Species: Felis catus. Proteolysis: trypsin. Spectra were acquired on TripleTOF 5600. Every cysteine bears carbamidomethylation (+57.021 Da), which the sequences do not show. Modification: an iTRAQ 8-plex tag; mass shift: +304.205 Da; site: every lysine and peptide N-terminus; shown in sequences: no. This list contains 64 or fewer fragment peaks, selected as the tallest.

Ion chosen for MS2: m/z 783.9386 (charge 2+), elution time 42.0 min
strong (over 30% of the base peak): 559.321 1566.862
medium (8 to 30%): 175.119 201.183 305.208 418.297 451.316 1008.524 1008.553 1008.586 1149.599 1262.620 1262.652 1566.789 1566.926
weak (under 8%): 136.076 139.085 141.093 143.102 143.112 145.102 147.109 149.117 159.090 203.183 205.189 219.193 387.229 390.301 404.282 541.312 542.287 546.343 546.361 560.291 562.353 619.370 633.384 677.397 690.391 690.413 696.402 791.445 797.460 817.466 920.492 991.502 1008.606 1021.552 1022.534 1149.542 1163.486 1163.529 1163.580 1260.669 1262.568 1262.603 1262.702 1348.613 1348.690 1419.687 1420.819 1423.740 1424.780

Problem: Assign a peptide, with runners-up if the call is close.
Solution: LQSFLDPSVTR
Est. probability: 98%

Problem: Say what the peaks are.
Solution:
m/z 175.119: y1
m/z 390.301: a1
m/z 418.297: b1
m/z 541.312: y5-H2O
m/z 542.287: y5-NH3
m/z 546.361: b2
m/z 559.321: y5
m/z 633.384: b3
m/z 1008.553: b6
m/z 1021.552: y9
m/z 1149.599: y10

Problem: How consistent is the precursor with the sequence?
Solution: Calculated m/z 783.9433 implies an error of -6.0 ppm.